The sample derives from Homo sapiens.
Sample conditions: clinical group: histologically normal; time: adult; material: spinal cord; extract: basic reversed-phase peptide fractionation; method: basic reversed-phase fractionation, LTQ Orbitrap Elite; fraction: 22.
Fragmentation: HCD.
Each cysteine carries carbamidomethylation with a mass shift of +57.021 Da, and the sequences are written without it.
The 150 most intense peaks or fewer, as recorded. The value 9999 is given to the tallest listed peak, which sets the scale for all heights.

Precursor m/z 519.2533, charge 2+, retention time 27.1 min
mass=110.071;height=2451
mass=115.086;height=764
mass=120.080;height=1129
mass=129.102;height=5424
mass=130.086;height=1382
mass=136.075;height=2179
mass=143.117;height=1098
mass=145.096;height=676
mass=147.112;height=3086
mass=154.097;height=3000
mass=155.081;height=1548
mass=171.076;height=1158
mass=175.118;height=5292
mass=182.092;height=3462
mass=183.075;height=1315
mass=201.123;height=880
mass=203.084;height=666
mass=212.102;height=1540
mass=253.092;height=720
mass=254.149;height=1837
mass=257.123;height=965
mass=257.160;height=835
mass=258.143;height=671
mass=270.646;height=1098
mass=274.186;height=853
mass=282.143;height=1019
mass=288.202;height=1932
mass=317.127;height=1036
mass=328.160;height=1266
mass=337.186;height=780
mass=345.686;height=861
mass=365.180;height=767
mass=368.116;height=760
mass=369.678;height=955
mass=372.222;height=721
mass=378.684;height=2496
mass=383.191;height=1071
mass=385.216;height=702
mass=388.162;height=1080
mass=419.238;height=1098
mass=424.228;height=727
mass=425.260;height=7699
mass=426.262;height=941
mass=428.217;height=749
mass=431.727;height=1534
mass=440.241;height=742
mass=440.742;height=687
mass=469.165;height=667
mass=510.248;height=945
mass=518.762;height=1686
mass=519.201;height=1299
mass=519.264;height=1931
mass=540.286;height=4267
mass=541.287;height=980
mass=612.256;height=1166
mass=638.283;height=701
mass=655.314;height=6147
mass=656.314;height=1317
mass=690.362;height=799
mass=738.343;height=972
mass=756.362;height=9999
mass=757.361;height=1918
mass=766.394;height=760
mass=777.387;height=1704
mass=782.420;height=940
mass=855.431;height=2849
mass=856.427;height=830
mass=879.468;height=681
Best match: (pyro)-QAVTDDHIR
Confidence in the match: 99%
Elemental formula: C43H68N14O16; Theoretical neutral mass: 1036.4938 Da; Mass error: -1.7 ppm; Explained intensity: 57%; Cleavages seen: 7 of 8; Order not shown by the fragments: Q1-A2
Peak assignments: 110.071: imm H; 155.081: a2; 175.118: y1; 183.075: b2; 201.123: internal VT; 253.092: internal DH; 254.149: a3; 270.646: y4++; 282.143: b3; 288.202: y2; 328.160: y5++; 365.180: b4-H2O; 368.116: internal DDH; 369.678: y6-H2O++; 378.684: y6++; 383.191: b4; 425.260: y3; 426.262: y3 isotope; 428.217: y7++; 469.165: internal TDDH; 510.248: parent-H2O++; 540.286: y4; 541.287: y4 isotope; 638.283: y5-NH3; 655.314: y5; 656.314: y5 isotope; 738.343: y6-H2O; 756.362: y6; 757.361: y6 isotope; 855.431: y7; 856.427: y7 isotope